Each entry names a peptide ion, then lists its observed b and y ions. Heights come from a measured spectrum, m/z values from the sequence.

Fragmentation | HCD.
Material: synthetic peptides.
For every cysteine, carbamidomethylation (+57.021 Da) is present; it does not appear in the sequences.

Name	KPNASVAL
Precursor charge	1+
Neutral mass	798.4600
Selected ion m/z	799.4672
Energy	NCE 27
Ion m/z	abundance	label
226.155	57	b2
340.198	96	b3
411.235	160	b4
460.277	11	y5
498.267	236	b5
574.320	75	y6
597.336	999	b6
668.373	721	b7
671.372	272	y7

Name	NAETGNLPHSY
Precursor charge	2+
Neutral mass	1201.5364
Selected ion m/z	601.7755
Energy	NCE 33
Ion m/z	abundance	label
182.081	33	y1
186.087	499	b2
269.113	46	y2
315.130	313	b3
406.172	172	y3
444.714	14	y8++
473.199	8	b5
503.225	999	y4
509.235	10	y9++
616.309	127	y5
700.326	17	b7
730.352	58	y6
787.373	242	y7
888.421	435	y8
1017.464	220	y9
1088.501	14	y10

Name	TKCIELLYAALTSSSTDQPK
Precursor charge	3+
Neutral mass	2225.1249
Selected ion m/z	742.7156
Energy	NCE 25
Ion m/z	abundance	label
147.113	176	y1
230.150	85	b2
244.166	384	y2
372.224	65	y3
511.273	129	b8++
546.792	359	b9++
582.310	276	b10++
588.299	141	y5
675.331	364	y6
684.836	62	y13++
689.376	159	b12++
745.391	127	b6
762.363	561	y7
776.408	60	b14++
849.395	668	y8
858.475	271	b7
950.443	999	y9
1021.539	165	b8
1063.527	193	y10
1092.576	217	b9
1134.564	146	y11
1163.613	541	b10
1205.601	75	y12

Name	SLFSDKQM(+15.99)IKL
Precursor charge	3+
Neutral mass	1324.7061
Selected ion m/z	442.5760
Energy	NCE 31
Ion m/z	abundance	label
132.102	264	y1
201.123	919	b2
260.197	907	y2
373.281	107	y3
388.739	156	y6++
446.252	320	y7++
489.768	973	y8++
520.316	210	y4
563.302	999	y9++
648.375	227	y5
776.470	253	y6
891.497	379	y7
978.529	193	y8

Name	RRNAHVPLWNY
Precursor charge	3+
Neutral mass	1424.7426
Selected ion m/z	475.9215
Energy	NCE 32
Ion m/z	abundance	label
182.081	330	y1
296.124	63	y2
318.178	160	b5++
367.712	458	b6++
416.238	368	b7++
472.780	999	b8++
498.290	28	b4
565.820	329	b9++
622.842	466	b10++
635.348	39	b5
734.417	84	b6
944.554	20	b8

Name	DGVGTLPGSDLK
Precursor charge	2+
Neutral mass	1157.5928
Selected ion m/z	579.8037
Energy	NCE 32
Ion m/z	abundance	label
147.113	33	y1
173.056	91	b2
260.197	77	y2
272.124	117	b3
308.669	20	y6++
329.146	37	b4
365.211	7	y7++
375.224	24	y3
430.193	31	b5
462.256	25	y4
519.277	44	y5
543.277	8	b6
616.330	999	y6
729.414	165	y7
830.462	122	y8
887.483	668	y9
986.552	8	y10

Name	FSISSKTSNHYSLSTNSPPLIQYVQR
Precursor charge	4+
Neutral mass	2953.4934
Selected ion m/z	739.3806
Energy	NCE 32
Ion m/z	abundance	label
175.119	798	y1
235.108	261	b2
303.178	216	y2
348.192	73	b3
402.246	190	y3
508.798	238	y8++
545.270	164	b10++
557.324	741	y9++
565.309	519	y4
626.801	101	b11++
670.318	179	b12++
693.368	774	y5
726.859	150	b13++
735.375	82	y19+++
770.376	226	b14++
806.452	680	y6
820.899	102	b15++
877.921	149	b16++
919.536	216	y7
921.437	186	b17++
952.473	183	b9
1016.589	999	y8
1113.641	185	y9